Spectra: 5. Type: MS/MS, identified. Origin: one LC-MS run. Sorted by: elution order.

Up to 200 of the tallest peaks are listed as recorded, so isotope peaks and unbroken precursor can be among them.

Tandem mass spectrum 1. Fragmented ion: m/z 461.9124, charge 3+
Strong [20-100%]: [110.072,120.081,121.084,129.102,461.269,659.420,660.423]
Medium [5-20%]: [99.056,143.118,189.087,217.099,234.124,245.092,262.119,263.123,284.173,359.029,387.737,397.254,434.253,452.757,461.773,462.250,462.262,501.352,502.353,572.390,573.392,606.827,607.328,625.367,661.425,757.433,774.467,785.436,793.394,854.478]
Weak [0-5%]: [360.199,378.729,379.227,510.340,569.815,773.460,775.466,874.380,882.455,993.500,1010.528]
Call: GSTKQEQDLLHK
Est. probability: 0.90
Precursor mass error: -0.0 ppm; Matched intensity: 16%; Protein: Myb-binding protein 1A (Mybbp1a, Q7TPV4); Protein's organism: Mus musculus
What each peak is: 284.173 = y2; 397.254 = y3; 510.340 = y4; 625.367 = y5; 882.455 = y7; 1010.528 = y8; 569.815 = y9^2; 874.380 = b8; 129.102 = y1-18; 993.500 = y8-17; 110.072 = immonium H

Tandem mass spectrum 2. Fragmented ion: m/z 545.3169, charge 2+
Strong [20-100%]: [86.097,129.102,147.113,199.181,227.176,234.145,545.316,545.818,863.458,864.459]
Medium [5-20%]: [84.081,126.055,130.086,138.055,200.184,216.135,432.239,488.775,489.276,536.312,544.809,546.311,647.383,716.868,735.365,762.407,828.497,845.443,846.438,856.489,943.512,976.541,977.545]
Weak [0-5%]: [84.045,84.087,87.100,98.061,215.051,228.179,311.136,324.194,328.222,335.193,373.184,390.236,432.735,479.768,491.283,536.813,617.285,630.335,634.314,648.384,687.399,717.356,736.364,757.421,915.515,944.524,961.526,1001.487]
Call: IITDRTGVSK
Est. probability: 0.99
Precursor mass error: +0.3 ppm; Matched intensity: 86%; Protein: Deleted in azoospermia-like (Dazl, Q64368); Protein's organism: Mus musculus
What each peak is: 147.113 = y1; 234.145 = y2; 390.236 = y4; 491.283 = y5; 647.383 = y6; 324.194 = y6^2; 762.407 = y7; 863.458 = y8; 976.541 = y9; 488.775 = y9^2; 227.176 = b2; 328.222 = b3; 757.421 = b7; 856.489 = b8; 943.512 = b9; 129.102 = y1-18; 130.086 = y1-17; 216.135 = y2-18; 845.443 = y8-18; 479.768 = y9-18^2; 199.181 = a2; 828.497 = a8; 536.312 = p-18^2; 545.316 = p^2; 373.184 = internal-TDR; 84.081 = immonium K-17; 86.097 = immonium L/I; 87.100 = immonium L/I 13C; 200.184 = a2 13C; 228.179 = b2 13C; 489.276 = y9^2 13C; 536.813 = p-18^2 13C; 545.818 = p^2 13C; 648.384 = y6 13C; 864.459 = y8 13C; 944.524 = b9 13C; 977.545 = y9 13C

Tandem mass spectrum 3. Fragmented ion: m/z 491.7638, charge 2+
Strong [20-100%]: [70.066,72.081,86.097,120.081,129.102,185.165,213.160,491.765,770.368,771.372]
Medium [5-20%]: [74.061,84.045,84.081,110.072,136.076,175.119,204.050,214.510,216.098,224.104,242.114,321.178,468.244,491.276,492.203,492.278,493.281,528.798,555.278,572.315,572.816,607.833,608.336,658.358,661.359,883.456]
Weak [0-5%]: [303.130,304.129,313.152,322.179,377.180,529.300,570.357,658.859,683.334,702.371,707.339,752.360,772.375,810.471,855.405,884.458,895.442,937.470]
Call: VISQSFSSK
Est. probability: 0.99
Precursor mass error: -0.1 ppm; Matched intensity: 66%; Protein: DNA endonuclease RBBP8 (Rbbp8, Q80YR6); Protein's organism: Mus musculus
What each peak is: 321.178 = y3; 468.244 = y4; 555.278 = y5; 683.334 = y6; 770.368 = y7; 883.456 = y8; 213.160 = b2; 129.102 = y1-18; 752.360 = y7-18; 377.180 = y7-17^2; 185.165 = a2; 491.765 = p^2; 216.098 = internal-SQ; 303.130 = internal-SQS; 72.081 = immonium V; 84.045 = immonium Q-17; 84.081 = immonium K-17; 86.097 = immonium L/I; 120.081 = immonium F; 322.179 = y3 13C; 771.372 = y7 13C; 772.375 = y7 13C2; 884.458 = y8 13C

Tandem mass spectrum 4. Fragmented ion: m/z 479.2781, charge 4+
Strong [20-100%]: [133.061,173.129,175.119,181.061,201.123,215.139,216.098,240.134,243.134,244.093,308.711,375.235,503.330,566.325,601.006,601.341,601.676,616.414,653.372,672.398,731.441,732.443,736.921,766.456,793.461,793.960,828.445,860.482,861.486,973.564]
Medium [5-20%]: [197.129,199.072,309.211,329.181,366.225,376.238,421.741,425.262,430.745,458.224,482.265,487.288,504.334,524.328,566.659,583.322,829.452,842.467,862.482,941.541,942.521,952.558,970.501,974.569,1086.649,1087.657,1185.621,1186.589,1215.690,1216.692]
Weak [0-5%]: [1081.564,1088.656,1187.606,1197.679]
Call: ISQLEKELIEDLKSLR
Est. probability: 0.99
Precursor mass error: -0.0 ppm; Matched intensity: 80%; Protein: MAX gene-associated protein (Mga, A2AWL7); Protein's organism: Mus musculus
What each peak is: 175.119 = y1; 375.235 = y3; 503.330 = y4; 616.414 = y5; 308.711 = y5^2; 731.441 = y6; 366.225 = y6^2; 860.482 = y7; 430.745 = y7^2; 973.564 = y8; 487.288 = y8^2; 1086.649 = y9; 1215.690 = y10; 672.398 = y11^2; 736.921 = y12^2; 793.461 = y13^2; 601.006 = y15^3; 201.123 = b2; 329.181 = b3; 828.445 = b7; 842.467 = y7-18; 421.741 = y7-18^2; 1197.679 = y10-18; 583.322 = b10-18^2; 173.129 = a2; 215.139 = internal-LE-28; 216.098 = internal-SQ; 243.134 = internal-LE; 458.224 = internal-SQLE; 309.211 = y5^2 13C; 376.238 = y3 13C; 504.334 = y4 13C; 601.341 = y15^3 13C; 601.676 = y15^3 13C2; 732.443 = y6 13C; 793.960 = y13^2 13C; 829.452 = b7 13C; 861.486 = y7 13C; 862.482 = y7 13C2; 974.569 = y8 13C; 1087.657 = y9 13C; 1088.656 = y9 13C2; 1216.692 = y10 13C

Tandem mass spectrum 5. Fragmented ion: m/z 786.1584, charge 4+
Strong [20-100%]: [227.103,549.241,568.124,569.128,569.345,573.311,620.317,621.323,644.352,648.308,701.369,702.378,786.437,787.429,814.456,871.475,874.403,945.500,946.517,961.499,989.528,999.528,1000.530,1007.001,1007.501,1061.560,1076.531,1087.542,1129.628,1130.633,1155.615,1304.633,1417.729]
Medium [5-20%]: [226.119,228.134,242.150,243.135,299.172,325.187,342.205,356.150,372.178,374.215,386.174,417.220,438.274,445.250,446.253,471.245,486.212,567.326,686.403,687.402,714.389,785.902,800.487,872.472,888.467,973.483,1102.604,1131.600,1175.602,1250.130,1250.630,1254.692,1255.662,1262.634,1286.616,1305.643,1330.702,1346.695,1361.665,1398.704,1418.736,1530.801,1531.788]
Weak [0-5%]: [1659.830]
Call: DKYTLPGGLLAPGGNSMASGVGVGAGLGAGVNQR
Est. probability: 0.90
Precursor mass error: +0.3 ppm; Matched intensity: 37%; Protein: SRY (sex determining region Y)-box 2 (Sox2, Q60I23); Protein's organism: Mus musculus
What each peak is: 417.220 = y3; 573.311 = y5; 644.352 = y6; 701.369 = y7; 814.456 = y8; 871.475 = y9; 999.528 = y11; 1155.615 = y13; 1254.692 = y14; 1007.001 = y23^2; 945.500 = b9; 1129.628 = b11; 1175.602 = y27-17^2; 226.119 = b2-18; 227.103 = b2-17; 228.134 = internal-GGL; 242.150 = internal-AGL; 299.172 = internal-GAGL; 325.187 = internal-LPGG; 438.274 = internal-PGGLL; 702.378 = y7 13C; 872.472 = y9 13C; 1000.530 = y11 13C; 1007.501 = y23^2 13C; 1130.633 = b11 13C
Probable second peptide in the scan: IEEVLSGVLDTELR/2 at m/z 786.93, with 243.135 = b2; 372.178 = b3; 471.245 = b4; 989.528 = y9; 1102.604 = y10

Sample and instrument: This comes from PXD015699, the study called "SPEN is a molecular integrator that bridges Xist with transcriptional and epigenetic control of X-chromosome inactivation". The sample material stems from Mus musculus. Conditions of this sample: material: nuclear extract; extract: GFP-trap immunoprecipitate. The enzyme used for digestion was trypsin. Acquisition details: instrument Q Exactive HF-X, fragmentation HCD.